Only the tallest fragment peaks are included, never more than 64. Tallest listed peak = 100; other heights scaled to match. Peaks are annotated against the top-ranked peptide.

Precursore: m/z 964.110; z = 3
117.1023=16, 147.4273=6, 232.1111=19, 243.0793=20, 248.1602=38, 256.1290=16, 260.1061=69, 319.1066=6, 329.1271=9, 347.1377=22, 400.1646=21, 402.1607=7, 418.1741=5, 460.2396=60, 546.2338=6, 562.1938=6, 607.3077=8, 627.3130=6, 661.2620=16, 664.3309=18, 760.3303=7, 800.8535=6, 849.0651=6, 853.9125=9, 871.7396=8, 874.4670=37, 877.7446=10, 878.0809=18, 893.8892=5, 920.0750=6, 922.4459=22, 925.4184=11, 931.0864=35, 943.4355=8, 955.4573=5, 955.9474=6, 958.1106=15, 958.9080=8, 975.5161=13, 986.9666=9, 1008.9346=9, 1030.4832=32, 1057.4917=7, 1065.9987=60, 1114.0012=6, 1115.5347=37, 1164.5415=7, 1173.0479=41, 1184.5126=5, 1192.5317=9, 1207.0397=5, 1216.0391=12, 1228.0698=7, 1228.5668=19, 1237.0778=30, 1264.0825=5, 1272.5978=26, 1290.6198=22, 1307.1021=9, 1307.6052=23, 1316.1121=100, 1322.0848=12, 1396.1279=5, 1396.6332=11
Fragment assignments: y2 +TK = 248.1602, y4 +PD = 460.2396, y5 +F = 607.3077, y6 +G = 664.3309, y8 +PL = 874.4670, y9 +T = 975.5161, y12 +GEE = 1290.6198, y16²⁺ = 853.9125, y17²⁺ +H = 922.4459, y18²⁺ +E = 986.9666, y19²⁺ +S = 1030.4832, y20²⁺ +A = 1065.9987, y21²⁺ +V = 1115.5347, y22²⁺ +D = 1173.0479, y23²⁺ +Q = 1237.0778, y24²⁺ +A = 1272.5978, y25²⁺ +S = 1316.1121, y25³⁺ = 877.7446, y26²⁺ +C(+57.02) = 1396.1279, y26³⁺ = 931.0864, b2 +VC(+57.02) = 260.1061, b3 +S = 347.1377, b4 +A = 418.1741, b5 +Q = 546.2338, b6 +D = 661.2620, b7 +V = 760.3303, b15²⁺ = 800.8535, b17²⁺ +GE = 893.8892, b19²⁺ +ET = 1008.9346, b21²⁺ +PL = 1114.0012, b23²⁺ +GF = 1216.0391, b25²⁺ +PD = 1322.0848, y20-NH3²⁺ = 1057.4917, y22-NH3²⁺ = 1164.5415, y23-H2O²⁺ = 1228.0698, y23-NH3²⁺ = 1228.5668, y24-NH3²⁺ = 1264.0825, y25-H2O²⁺ = 1307.1021, y25-NH3²⁺ = 1307.6052, b3-H2O = 329.1271, b4-H2O = 400.1646, b23-H2O²⁺ = 1207.0397, a2 = 232.1111, p-H2O³⁺ = 958.1106, int C(+57.02)SA = 319.1066, int SAQD = 402.1607, int PLGFPD = 627.3130, y25³⁺ 13C = 878.0809, y26²⁺ 13C = 1396.6332
Best match: VC(+57.02)SAQDVASEHSNSKGEETPLGFPDTK, confident
PTMs: carbamidomethylation on C2; Share of listed intensity explained: 88%; Neutral mass: 2889.308 Da; Order taken from the database: S12-K15, G16-E17, P20-L21, P24-D25, T26-K27

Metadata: Fragmentation used: HCD. Origin: chemical peptide synthesis.